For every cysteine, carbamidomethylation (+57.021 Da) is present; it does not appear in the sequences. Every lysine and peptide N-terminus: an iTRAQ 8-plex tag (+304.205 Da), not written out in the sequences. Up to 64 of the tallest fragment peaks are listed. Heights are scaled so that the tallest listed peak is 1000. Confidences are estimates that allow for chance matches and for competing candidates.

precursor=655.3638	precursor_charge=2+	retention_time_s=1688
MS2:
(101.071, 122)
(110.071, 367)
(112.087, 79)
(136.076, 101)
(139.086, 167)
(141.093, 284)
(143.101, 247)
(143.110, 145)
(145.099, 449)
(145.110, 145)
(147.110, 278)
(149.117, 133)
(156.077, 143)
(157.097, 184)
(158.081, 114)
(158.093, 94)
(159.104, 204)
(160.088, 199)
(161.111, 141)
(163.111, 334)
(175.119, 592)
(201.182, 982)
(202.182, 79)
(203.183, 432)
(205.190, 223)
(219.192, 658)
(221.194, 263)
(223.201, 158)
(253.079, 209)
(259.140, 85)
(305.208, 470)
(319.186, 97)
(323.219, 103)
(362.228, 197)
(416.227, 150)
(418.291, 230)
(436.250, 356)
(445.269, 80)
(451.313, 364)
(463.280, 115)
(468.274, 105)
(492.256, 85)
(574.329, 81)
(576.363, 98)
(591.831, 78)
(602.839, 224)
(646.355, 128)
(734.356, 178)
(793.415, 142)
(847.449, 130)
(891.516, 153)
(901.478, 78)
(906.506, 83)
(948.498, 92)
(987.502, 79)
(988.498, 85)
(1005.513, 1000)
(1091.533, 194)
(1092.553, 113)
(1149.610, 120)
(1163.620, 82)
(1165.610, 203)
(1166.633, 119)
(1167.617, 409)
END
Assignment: GTLCGLQTR - confident
Formula: C47[13C]7H96N17[15N]O17S; Calculated monoisotopic mass: 1308.7127 Da; Mass error: +0.3 ppm; Bond coverage: 7 of 8; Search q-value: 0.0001; Species: Penaeus vannamei; Cleavage: one end was not made by the enzyme; Stretches of unproven order: Q7-T8
Peak assignments: 175.119 (y1 +R), 574.329 (y5), 734.356 (y6 +C), 847.449 (y7 +L), 948.498 (y8 +T), 362.228 (b1 +G), 463.280 (b2 +T), 576.363 (b3 +L), 793.415 (b5 +CG), 906.506 (b6 +L), 158.093 (y1-NH3), 259.140 (y2-NH3), 445.269 (b2-H2O), 646.355 (precursor-H2O++), 101.071 (Imm-Q), 112.087 (Imm-R-NH3)

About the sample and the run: Species of origin: Penaeus vannamei. Recorded for this sample: material: hepatopancreas; treatment: white spot syndrome virus infection; time: 12 h post infection. Digestion enzyme: trypsin. MS/MS acquired on Q Exactive HF.